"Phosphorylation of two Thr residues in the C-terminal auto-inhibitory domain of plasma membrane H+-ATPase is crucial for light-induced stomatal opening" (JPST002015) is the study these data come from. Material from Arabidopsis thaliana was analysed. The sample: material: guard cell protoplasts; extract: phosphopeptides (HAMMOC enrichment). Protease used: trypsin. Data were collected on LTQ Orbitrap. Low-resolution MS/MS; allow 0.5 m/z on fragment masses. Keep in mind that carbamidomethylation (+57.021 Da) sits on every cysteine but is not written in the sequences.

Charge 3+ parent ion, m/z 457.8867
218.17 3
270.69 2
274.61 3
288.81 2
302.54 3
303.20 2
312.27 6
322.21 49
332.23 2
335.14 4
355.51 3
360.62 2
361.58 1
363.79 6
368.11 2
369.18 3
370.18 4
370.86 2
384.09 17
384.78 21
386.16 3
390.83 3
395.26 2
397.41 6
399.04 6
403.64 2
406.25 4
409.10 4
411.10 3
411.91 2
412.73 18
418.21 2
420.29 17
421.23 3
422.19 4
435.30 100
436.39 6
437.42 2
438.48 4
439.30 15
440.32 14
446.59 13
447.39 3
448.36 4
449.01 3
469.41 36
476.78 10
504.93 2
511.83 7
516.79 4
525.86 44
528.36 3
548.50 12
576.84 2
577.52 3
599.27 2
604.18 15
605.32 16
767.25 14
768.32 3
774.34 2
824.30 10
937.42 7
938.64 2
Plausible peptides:
- GHS[+79.9663]IEYGILFR	0.99
Formula: C60H91N16O19P | Intensity explained: 73% | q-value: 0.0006 | Neutral mass: 1370.638 Da | Order not fixed by the main ion series: H2-E5, F10-R11
Matched peaks: 322.21 y2, 435.30 y3, 218.17 y3^2, 548.50 y4, 605.32 y5, 384.78 y6^2, 439.30 y10^3, 604.18 b5, 767.25 b6, 384.09 b6^2, 824.30 b7, 412.73 b7^2, 937.42 b8, 469.41 b8^2, 525.86 b9^2, 335.14 b6-H3PO4^2, 363.79 b7-H3PO4^2, 420.29 b8-H3PO4^2, 476.78 b9-H3PO4^2, 436.39 y3 13C